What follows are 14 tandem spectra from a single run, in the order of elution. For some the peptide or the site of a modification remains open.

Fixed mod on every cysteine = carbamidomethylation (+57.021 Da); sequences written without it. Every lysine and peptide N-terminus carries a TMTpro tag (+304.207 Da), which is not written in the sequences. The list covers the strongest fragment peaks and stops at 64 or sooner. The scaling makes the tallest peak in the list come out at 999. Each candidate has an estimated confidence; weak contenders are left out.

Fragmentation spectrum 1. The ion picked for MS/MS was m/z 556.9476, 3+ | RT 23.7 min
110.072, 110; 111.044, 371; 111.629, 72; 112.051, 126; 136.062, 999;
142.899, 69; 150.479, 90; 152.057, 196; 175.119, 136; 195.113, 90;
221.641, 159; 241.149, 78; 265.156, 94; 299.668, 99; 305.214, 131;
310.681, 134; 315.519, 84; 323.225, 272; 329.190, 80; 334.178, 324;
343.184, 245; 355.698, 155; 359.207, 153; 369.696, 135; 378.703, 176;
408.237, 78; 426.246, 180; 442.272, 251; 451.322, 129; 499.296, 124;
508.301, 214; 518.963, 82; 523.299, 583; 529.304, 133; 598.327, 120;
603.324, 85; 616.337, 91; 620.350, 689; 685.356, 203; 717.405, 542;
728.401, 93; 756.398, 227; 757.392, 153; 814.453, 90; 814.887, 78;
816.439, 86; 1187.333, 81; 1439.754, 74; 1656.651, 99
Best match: HSSS(ph)APPPPPPGR picked at isotope +1
Confidence in the match: favoured
Competing matches: HSS(ph)SAPPPPPPGR picked at isotope +1 (outside chance)
These differ only in where the modification sits.
Protein's organism: Homo sapiens; Measured neutral mass: 1667.821 Da (M+1 peak)
Fragment ions (best match):
110.07 Imm-H
175.12 y(1)
195.11 int PP
221.64 b(1)²⁺
265.16 b(2)²⁺
299.67 b(3)-H2O²⁺
305.21 cleaved tag
310.68 y(6)²⁺
329.19 y(3)
343.18 b(4)-H3PO4²⁺
359.21 y(7)²⁺
378.70 b(5)-H3PO4²⁺
408.24 y(4)-H2O
426.25 y(4)
442.27 b(1)
523.30 y(5)
529.30 b(2)
598.33 b(3)-H2O
603.32 y(6)-NH3
616.34 b(3)
620.35 y(6)
685.36 b(4)-H3PO4
717.41 y(7)
756.40 b(5)-H3PO4
814.45 y(8)

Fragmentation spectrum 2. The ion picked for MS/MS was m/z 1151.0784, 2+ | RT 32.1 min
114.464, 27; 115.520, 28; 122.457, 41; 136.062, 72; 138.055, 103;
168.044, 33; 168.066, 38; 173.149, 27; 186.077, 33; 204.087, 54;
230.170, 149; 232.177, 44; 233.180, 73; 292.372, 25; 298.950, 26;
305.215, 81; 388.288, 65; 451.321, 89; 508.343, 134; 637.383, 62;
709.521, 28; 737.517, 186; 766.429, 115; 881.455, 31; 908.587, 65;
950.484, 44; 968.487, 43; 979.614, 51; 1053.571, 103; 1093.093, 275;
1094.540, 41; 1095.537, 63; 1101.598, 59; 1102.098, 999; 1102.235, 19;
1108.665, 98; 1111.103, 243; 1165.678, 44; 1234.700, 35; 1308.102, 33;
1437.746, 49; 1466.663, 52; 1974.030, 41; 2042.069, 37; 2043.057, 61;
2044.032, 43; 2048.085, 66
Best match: KGNAEGS(ph)SDEEGK picked at isotope +1
Confidence in the match: probable
Competing matches: KGNAEGSS(ph)DEEGK picked at isotope +1 (outside chance)
These differ only in where the modification sits.
Elemental formula: C74[13C]21H158N19[15N]6O37P; Explained intensity: 55%; Protein's organism: Homo sapiens; Measured neutral mass: 2300.142 Da (M+1 peak)
Fragment ions (best match):
305.22 cleaved tag
451.32 y(1)
508.34 y(2)
637.38 y(3)
709.52 a(1)
737.52 b(1)
766.43 y(4)
881.46 y(5)
908.59 b(3)
950.48 y(6)-H2O
968.49 y(6)
979.61 b(4)
1094.54 y(8)-H3PO4
1095.54 y(8)-H3PO4 13C
1101.60 p-H3PO4²⁺
1102.10 p-H3PO4²⁺ 13C
1108.67 b(5)
1165.68 b(6)
1234.70 b(7)-H3PO4

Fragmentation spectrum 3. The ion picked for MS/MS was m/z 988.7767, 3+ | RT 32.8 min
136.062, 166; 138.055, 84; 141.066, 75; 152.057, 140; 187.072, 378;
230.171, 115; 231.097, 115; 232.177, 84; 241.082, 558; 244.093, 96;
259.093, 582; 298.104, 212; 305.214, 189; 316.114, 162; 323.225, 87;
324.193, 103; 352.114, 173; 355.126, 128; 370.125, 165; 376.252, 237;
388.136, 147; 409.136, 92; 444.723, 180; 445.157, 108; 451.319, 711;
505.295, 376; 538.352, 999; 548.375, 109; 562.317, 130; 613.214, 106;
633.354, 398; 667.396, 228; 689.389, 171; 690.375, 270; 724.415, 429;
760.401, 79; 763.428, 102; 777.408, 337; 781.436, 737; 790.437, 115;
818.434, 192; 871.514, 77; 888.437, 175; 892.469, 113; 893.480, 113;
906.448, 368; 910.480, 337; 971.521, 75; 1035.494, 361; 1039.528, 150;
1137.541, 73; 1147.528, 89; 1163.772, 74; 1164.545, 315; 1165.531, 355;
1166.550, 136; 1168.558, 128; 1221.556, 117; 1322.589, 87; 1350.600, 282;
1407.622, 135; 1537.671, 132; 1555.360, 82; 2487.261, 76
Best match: AEQGSEEEGEGEEEEEEGGESK picked at isotope +2
Confidence in the match: secure
Elemental formula: C106[13C]14H186N26[15N]4O56; Explained intensity: 75%; Protein's organism: Homo sapiens; Measured neutral mass: 2963.308 Da (M+2 peak)
Fragment ions:
187.07 int EG
231.10 int EE-CO
241.08 int EE-H2O
244.09 int GEG
259.09 int EE
298.10 int EEG-H2O
305.21 cleaved tag
316.11 int EEG
370.13 int EEE-H2O
376.25 b(1)
388.14 int EEE
445.16 int EEEG
451.32 y(1)
505.30 b(2)
538.35 y(2)
633.35 b(3)
667.40 y(3)
690.38 b(4)
724.42 y(4)
763.43 y(5)-H2O
777.41 b(5)
781.44 y(5)
888.44 b(6)-H2O
892.47 y(6)-H2O
893.48 y(6)-H2O 13C
906.45 b(6)
910.48 y(6)
1035.49 b(7)
1039.53 y(7)
1164.55 b(8)
1168.56 y(8)
1221.56 b(9)
1350.60 b(10)
1407.62 b(11)
1537.67 y(11)-H2O

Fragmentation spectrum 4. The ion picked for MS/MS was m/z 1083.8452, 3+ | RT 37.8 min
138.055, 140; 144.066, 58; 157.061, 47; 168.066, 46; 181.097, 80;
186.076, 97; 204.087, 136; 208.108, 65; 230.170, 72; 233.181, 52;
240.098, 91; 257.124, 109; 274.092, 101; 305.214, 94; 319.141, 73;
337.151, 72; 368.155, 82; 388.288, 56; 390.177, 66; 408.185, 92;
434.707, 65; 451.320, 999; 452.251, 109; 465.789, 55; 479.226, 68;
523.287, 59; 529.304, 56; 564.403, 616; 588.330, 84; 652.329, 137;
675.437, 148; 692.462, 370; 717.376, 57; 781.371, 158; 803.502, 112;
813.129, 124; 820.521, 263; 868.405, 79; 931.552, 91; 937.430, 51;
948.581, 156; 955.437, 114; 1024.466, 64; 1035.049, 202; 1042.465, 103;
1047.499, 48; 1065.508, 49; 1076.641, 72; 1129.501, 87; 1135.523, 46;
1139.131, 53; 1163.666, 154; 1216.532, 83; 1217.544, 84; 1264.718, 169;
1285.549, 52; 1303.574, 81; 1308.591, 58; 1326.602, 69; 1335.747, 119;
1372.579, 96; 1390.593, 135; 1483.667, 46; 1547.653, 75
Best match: M(ox)AEESSSSSSSSS(ph)PTAATSQQQQLK picked at isotope +1
Confidence in the match: favoured
Competing matches: M(ox)AEESSSSSSSS(ph)SPTAATSQQQQLK picked at isotope +1 (outside chance); M(ox)AEESSSSSSSSSPT(ph)AATSQQQQLK picked at isotope +1 (outside chance)
These differ only in where the modification sits.
Protein's organism: Homo sapiens; Measured neutral mass: 3248.514 Da (M+1 peak)
Fragment ions (best match):
257.12 int QQ
305.21 cleaved tag
451.32 y(1)
452.25 b(1)
523.29 b(2)
564.40 y(2)
588.33 b(3)-CH4SO
652.33 b(3)
675.44 y(3)-NH3
692.46 y(3)
717.38 b(4)-CH4SO
781.37 b(4)
803.50 y(4)-NH3
820.52 y(4)
868.41 b(5)
931.55 y(5)-NH3
937.43 b(6)-H2O
948.58 y(5)
955.44 b(6)
1024.47 b(7)-H2O
1042.47 b(7)
1065.51 b(8)-CH4SO
1076.64 y(6)
1129.50 b(8)
1163.67 y(7)
1216.53 b(9)
1217.54 b(9) 13C
1264.72 y(8)
1285.55 b(10)-H2O
1303.57 b(10)
1326.60 b(11)-CH4SO
1335.75 y(9)
1372.58 b(11)-H2O
1390.59 b(11)

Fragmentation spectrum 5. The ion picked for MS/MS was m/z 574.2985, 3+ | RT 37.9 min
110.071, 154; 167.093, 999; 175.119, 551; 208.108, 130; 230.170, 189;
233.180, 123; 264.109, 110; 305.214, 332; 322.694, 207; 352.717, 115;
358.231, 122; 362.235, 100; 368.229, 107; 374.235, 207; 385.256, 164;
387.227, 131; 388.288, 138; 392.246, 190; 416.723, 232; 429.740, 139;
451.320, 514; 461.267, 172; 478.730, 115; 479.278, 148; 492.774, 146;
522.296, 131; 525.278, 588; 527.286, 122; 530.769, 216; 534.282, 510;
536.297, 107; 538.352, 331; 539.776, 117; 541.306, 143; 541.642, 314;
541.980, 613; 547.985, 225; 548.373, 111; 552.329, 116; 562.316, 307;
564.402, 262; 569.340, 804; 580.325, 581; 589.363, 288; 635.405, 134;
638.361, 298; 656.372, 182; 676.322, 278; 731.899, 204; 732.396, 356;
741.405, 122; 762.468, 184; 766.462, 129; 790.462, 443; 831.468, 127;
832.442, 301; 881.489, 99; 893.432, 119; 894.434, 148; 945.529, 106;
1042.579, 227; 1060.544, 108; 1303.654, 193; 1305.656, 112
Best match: GLGGAGGGSS(ph)PSK picked at isotope +1
Confidence in the match: uncertain
Measured neutral mass: 1719.874 Da (M+1 peak)
Fragment ions:
305.21 cleaved tag
352.72 y(4)-H3PO4²⁺
362.24 b(1)
451.32 y(1)
538.35 y(2)
541.31 p-H3PO4³⁺
541.64 p-H3PO4³⁺ 13C
541.98 p-H3PO4³⁺ 13C2
589.36 b(4)
635.41 y(3)
831.47 b(8)

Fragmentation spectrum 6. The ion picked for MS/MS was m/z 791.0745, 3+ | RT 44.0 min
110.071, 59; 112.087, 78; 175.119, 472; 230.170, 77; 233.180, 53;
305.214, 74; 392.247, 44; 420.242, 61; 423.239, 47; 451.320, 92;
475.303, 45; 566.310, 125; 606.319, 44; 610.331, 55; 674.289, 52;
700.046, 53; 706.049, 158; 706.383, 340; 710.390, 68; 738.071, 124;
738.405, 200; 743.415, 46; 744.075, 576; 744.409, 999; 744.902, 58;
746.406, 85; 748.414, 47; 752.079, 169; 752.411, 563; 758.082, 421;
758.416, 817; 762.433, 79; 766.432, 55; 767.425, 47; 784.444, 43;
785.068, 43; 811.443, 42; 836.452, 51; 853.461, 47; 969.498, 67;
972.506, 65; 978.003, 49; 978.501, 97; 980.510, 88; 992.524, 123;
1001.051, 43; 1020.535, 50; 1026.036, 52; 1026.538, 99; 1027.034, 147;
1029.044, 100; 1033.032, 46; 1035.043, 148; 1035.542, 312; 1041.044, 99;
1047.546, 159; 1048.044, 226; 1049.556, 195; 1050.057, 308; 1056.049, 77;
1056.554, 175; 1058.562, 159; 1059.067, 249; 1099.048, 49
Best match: SSSPVTELASRS(ph)PIRQDR picked at isotope +1
Confidence in the match: probable
Elemental formula: C89[13C]7H166N29[15N]2O36P; Explained intensity: 33%; Protein's organism: Homo sapiens; Measured neutral mass: 2370.202 Da (M+1 peak)
Fragment ions:
112.09 Imm-R-NH3
175.12 y(1)
305.21 cleaved tag
392.25 b(1)
566.31 b(3)
610.33 int PIRQD
710.39 b(11)²⁺
744.90 b(12)-H3PO4²⁺
758.08 p-H3PO4³⁺
758.42 p-H3PO4³⁺ 13C
762.43 b(5)
766.43 y(6)-H2O
784.44 y(6)
785.07 p-NH3³⁺
853.46 y(7)-H3PO4
992.52 b(7)
1041.04 b(16)²⁺
1049.56 b(17)-H3PO4²⁺
1050.06 b(17)-H3PO4²⁺ 13C

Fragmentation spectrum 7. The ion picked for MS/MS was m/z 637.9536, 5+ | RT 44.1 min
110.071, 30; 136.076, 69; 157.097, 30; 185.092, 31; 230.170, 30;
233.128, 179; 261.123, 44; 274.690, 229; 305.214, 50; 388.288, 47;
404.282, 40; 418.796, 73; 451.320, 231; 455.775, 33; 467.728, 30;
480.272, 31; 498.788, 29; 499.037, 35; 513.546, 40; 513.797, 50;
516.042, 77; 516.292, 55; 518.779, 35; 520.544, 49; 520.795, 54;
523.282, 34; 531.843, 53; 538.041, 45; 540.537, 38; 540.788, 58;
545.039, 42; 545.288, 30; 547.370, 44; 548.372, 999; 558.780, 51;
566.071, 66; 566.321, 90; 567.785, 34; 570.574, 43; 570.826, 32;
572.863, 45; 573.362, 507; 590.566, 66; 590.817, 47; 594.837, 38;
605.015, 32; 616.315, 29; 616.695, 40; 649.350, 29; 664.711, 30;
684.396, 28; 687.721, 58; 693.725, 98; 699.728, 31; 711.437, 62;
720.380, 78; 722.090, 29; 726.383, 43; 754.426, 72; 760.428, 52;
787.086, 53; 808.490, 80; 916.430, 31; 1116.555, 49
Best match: VKPET(ph)PPRQSHSGSISPYPK picked at isotope +1
Confidence in the match: favoured
Competing matches: VKPETPPRQSHSGSIS(ph)PYPK picked at isotope +1 (outside chance)
These differ only in where the modification sits.
Protein's organism: Homo sapiens; Measured neutral mass: 3184.732 Da (M+1 peak)
Fragment ions (best match):
110.07 Imm-H
136.08 Imm-Y
157.10 int SP-CO
185.09 int SP
233.13 int PY-CO
261.12 int PY
274.69 y(2)²⁺
305.21 cleaved tag
404.28 b(1)
418.80 b(2)²⁺
451.32 y(1)
531.84 b(4)²⁺
548.37 y(2)
573.36 b(5)-H3PO4²⁺
649.35 b(11)³⁺
711.44 y(3)
726.38 b(14)³⁺
808.49 y(4)

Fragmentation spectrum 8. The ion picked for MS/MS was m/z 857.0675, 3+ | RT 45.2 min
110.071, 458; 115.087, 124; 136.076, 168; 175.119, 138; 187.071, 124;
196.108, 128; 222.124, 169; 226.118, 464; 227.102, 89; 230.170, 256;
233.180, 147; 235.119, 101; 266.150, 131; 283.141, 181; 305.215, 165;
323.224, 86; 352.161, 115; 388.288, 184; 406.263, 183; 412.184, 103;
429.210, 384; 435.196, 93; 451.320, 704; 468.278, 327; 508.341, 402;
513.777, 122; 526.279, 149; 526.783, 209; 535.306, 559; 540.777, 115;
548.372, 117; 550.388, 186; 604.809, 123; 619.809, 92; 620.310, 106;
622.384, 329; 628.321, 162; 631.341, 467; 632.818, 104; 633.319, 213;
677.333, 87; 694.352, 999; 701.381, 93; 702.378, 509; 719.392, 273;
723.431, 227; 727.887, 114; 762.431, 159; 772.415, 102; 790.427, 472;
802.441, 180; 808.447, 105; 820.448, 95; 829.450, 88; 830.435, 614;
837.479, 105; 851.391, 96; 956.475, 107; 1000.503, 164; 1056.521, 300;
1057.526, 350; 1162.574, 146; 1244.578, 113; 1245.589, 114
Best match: TEPSAWS(ph)QDTGDANTNGK picked at isotope +2
Confidence in the match: favoured
Competing matches: TEPSAWSQDT(ph)GDANTNGK picked at isotope +2 (outside chance); TEPSAWS(ph)Q(deam)DTGDANTNGK picked at isotope +1 (outside chance)
Protein's organism: Homo sapiens; Measured neutral mass: 2568.181 Da (M+2 peak)
Fragment ions (best match):
305.22 cleaved tag
406.26 b(1)
451.32 y(1)
508.34 y(2)
535.31 b(2)
622.38 y(3)
701.38 b(4)-H2O
719.39 b(4)
723.43 y(4)
762.43 a(5)
772.42 b(5)-H2O
790.43 b(5)
820.45 y(5)-NH3
837.48 y(5)

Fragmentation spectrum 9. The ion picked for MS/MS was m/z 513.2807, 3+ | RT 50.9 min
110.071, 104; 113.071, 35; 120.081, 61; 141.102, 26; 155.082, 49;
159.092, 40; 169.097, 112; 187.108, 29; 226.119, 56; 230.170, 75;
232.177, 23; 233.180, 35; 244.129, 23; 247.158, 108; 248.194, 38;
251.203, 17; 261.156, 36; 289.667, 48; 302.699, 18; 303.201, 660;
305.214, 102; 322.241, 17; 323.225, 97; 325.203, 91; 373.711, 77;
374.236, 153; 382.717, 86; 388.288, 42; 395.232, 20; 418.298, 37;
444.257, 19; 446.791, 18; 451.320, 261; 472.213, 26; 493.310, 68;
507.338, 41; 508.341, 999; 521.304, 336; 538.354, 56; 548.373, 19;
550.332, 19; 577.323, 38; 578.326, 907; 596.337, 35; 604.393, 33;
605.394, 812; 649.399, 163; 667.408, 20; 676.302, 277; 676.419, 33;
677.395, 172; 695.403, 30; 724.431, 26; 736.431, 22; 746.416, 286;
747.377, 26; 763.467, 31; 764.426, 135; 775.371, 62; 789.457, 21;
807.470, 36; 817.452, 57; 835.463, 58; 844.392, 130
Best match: S(ph)FGVSAPGK
Confidence in the match: secure
Elemental formula: C54[13C]14H111N12[15N]4O21P; Error: +0.3 ppm; Explained intensity: 71%; Protein's organism: Homo sapiens; Measured neutral mass: 1536.820 Da
Fragment ions:
120.08 Imm-F
141.10 int AP-CO
155.08 int PG
169.10 int AP
187.11 int VS
226.12 int APG
244.13 int GVS
303.20 y(3)²⁺
305.21 cleaved tag
451.32 y(1)
472.21 b(1)
508.34 y(2)
521.30 b(2)-H3PO4
578.33 b(3)-H3PO4
605.39 y(3)
676.30 b(3)
677.40 b(4)-H3PO4
747.38 a(4)
763.47 y(5)
764.43 b(5)-H3PO4
775.37 b(4)
835.46 b(6)-H3PO4
844.39 b(5)-H2O

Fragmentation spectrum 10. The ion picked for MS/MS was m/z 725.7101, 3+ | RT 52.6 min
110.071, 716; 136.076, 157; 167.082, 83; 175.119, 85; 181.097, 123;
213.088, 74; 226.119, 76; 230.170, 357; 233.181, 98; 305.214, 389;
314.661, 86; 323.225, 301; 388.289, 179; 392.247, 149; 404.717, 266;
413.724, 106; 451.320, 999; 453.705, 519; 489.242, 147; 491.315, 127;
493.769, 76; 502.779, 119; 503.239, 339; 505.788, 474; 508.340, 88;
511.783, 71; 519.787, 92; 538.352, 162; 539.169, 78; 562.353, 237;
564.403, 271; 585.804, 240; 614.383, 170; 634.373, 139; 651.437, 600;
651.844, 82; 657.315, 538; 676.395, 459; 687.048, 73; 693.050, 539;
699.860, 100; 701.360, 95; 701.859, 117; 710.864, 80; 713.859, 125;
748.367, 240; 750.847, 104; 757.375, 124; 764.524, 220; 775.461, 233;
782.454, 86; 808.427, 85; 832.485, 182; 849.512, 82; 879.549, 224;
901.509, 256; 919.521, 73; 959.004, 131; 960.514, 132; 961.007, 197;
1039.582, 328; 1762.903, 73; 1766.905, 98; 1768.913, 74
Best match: SVANVGS(ph)HCDLSLK
Confidence in the match: secure
Elemental formula: C77[13C]14H154N21[15N]4O31PS; Error: +1.5 ppm; Explained intensity: 52%; Protein's organism: Homo sapiens; Measured neutral mass: 2174.108 Da
Fragment ions:
110.07 Imm-H
305.21 cleaved tag
392.25 b(1)
451.32 y(1)
491.32 b(2)
511.78 y(6)-NH3²⁺
519.79 b(8)-H3PO4²⁺
562.35 b(3)
564.40 y(2)
651.44 y(3)
651.84 y(9)-H3PO4²⁺
657.32 b(10)-H3PO4²⁺
676.40 b(4)
693.05 p-H3PO4³⁺
713.86 b(11)-H3PO4²⁺
757.38 b(12)-H3PO4²⁺
764.52 y(4)
775.46 b(5)
832.49 b(6)
879.55 y(5)
901.51 b(7)-H3PO4
1039.58 y(6)

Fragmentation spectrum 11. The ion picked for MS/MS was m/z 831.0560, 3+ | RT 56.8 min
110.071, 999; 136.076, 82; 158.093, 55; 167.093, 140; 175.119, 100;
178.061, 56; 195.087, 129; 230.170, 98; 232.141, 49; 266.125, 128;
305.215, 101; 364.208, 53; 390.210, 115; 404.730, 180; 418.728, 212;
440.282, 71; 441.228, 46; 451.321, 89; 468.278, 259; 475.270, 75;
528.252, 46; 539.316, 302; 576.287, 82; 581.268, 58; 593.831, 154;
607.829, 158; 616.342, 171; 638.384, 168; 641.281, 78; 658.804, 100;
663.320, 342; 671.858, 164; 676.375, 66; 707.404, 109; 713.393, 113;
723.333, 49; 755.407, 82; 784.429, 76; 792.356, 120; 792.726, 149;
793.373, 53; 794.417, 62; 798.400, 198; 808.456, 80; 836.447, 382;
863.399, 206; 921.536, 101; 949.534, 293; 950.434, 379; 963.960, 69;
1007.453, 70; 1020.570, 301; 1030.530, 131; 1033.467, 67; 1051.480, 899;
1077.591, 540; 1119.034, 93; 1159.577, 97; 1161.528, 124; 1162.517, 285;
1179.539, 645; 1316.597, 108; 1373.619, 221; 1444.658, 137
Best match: YAVS(ph)ELAGHQTSAESWGTGR
Confidence in the match: secure
Elemental formula: C98[13C]7H161N28[15N]2O38P; Error: -1.6 ppm; Explained intensity: 77%; Protein's organism: Homo sapiens; Measured neutral mass: 2490.146 Da
Fragment ions:
110.07 Imm-H
136.08 Imm-Y
158.09 y(1)-NH3
167.09 int GH-CO
175.12 y(1)
195.09 int GH
232.14 y(2)
266.13 int HQ
305.22 cleaved tag
390.21 y(4)
440.28 a(1)
468.28 b(1)
539.32 b(2)
576.29 y(5)
581.27 y(11)-H2O²⁺
607.83 b(9)-H3PO4²⁺
638.38 b(3)
658.80 y(12)²⁺
663.32 y(6)
671.86 b(10)-H3PO4²⁺
707.40 b(4)-H3PO4
792.36 y(7)
798.40 p-H3PO4³⁺
836.45 b(5)-H3PO4
863.40 y(8)
949.53 b(6)-H3PO4
950.43 y(9)
1020.57 b(7)-H3PO4
1033.47 y(10)-H2O
1051.48 y(10)
1077.59 b(8)-H3PO4
1161.53 y(11)-H2O
1162.52 y(11)-NH3
1179.54 y(11)
1316.60 y(12)
1373.62 y(13)
1444.66 y(14)

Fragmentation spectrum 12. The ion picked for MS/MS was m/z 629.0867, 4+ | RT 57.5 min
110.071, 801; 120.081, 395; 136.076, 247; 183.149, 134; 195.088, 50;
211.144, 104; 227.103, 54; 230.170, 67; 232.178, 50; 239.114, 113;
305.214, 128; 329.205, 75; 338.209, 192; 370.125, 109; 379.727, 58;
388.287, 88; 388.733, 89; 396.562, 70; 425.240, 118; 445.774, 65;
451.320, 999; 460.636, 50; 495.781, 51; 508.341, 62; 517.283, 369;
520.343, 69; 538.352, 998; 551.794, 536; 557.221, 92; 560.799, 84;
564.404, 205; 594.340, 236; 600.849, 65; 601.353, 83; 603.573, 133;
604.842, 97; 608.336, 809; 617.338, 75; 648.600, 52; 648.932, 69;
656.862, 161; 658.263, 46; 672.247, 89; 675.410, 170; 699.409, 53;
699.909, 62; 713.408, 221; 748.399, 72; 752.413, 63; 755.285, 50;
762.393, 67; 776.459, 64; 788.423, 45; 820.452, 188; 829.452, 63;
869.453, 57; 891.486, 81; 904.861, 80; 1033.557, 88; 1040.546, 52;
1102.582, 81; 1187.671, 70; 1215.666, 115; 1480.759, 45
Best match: RETNLDS(ph)LPLVDTHSK
Confidence in the match: secure
Elemental formula: C93[13C]14H180N25[15N]4O37P; Error: -0.3 ppm; Explained intensity: 70%; Protein's organism: Homo sapiens; Measured neutral mass: 2512.318 Da
Fragment ions:
110.07 Imm-H
183.15 int LP-CO
211.14 int LP
239.11 int TH
305.21 cleaved tag
329.21 y(3)-H2O²⁺
338.21 y(3)²⁺
379.73 y(4)-H2O²⁺
388.73 y(4)²⁺
425.24 int PLVD
451.32 y(1)
495.78 y(6)²⁺
517.28 b(6)²⁺
520.34 y(2)-H2O
538.35 y(2)
551.79 b(7)-H3PO4²⁺
600.85 y(8)²⁺
601.35 y(8)²⁺ 13C
608.34 b(8)-H3PO4²⁺
656.86 b(9)-H3PO4²⁺
675.41 y(3)
713.41 b(10)-H3PO4²⁺
762.39 b(10)²⁺
776.46 y(4)
788.42 b(4)-NH3
820.45 b(12)-H3PO4²⁺
891.49 y(5)
1033.56 b(6)
1102.58 b(7)-H3PO4
1215.67 b(8)-H3PO4
1480.76 y(10)

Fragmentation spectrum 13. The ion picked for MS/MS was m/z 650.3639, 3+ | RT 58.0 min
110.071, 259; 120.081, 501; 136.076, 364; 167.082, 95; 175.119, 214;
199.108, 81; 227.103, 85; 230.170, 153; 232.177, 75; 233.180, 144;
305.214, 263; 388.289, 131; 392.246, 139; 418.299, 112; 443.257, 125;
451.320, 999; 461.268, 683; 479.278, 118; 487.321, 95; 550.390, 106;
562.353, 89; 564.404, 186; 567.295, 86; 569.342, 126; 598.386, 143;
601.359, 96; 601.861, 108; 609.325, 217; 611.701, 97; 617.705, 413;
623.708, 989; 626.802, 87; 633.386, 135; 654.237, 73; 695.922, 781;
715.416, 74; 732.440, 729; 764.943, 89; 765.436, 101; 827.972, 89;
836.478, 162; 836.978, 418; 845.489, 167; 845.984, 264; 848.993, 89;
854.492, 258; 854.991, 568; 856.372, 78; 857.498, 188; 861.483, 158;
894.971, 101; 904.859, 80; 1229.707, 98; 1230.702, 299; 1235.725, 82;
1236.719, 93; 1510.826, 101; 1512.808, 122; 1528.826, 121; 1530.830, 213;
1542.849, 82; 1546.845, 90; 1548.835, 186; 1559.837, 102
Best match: SS(ph)PKEPLLFSR
Confidence in the match: uncertain
Measured neutral mass: 1948.070 Da
Fragment ions:
120.08 Imm-F
175.12 y(1)
305.21 cleaved tag
392.25 b(1)
461.27 b(2)-H3PO4
609.33 b(5)²⁺
617.71 p-H3PO4³⁺
695.92 y(9)²⁺
715.42 y(6)-NH3
732.44 y(6)
861.48 y(7)

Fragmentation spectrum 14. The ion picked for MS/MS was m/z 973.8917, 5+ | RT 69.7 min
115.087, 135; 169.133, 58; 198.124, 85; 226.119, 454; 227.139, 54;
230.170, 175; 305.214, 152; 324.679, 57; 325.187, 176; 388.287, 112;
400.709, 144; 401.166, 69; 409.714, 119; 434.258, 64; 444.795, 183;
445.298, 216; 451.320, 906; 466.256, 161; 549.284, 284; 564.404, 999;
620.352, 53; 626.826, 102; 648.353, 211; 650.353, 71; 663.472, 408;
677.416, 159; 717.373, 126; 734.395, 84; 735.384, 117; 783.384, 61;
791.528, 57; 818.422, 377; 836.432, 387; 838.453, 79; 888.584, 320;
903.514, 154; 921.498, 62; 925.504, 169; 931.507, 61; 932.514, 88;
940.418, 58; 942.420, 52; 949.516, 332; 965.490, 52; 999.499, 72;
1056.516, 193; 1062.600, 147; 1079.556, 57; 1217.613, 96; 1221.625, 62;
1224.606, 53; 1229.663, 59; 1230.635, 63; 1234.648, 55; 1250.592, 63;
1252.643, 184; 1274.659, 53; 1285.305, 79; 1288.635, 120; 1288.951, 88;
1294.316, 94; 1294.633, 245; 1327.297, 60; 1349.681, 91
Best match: EDVSTLIGDDLAS(ph)CKDETDESSKEETEPQVLK picked at isotope +1
Confidence in the match: outside chance
Competing matches: EDVSTLIGDDLASCKDETDES(ph)SKEETEPQVLK picked at isotope +1 (outside chance); EDVSTLIGDDLASCKDETDESS(ph)KEETEPQVLK picked at isotope +1 (outside chance); EDVSTLIGDDLASCKDETDESSKEET(ph)EPQVLK picked at isotope +1 (outside chance)
These differ only in where the modification sits.
Measured neutral mass: 4864.422 Da (M+1 peak)
Fragment ions (best match):
198.12 int PQ-CO
226.12 int PQ
305.21 cleaved tag
325.19 int PQV
401.17 int IGDD
434.26 b(1)
444.80 y(5)²⁺
445.30 y(5)²⁺ 13C
451.32 y(1)
549.28 b(2)
564.40 y(2)
620.35 a(3)
648.35 b(3)
663.47 y(3)
717.37 b(4)-H2O
735.38 b(4)
791.53 y(4)
818.42 b(5)-H2O
836.43 b(5)
888.58 y(5)
931.51 b(6)-H2O
932.51 b(6)-H2O 13C
949.52 b(6)
1062.60 b(7)
1234.65 b(9)
1349.68 b(10)

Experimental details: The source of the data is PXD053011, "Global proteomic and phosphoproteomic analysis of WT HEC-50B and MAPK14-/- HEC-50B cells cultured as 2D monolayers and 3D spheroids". Species: Homo sapiens. Proteins were subjected to digestion with trypsin. The fragmentation method was HCD, and the measurements were made on Orbitrap Exploris 480.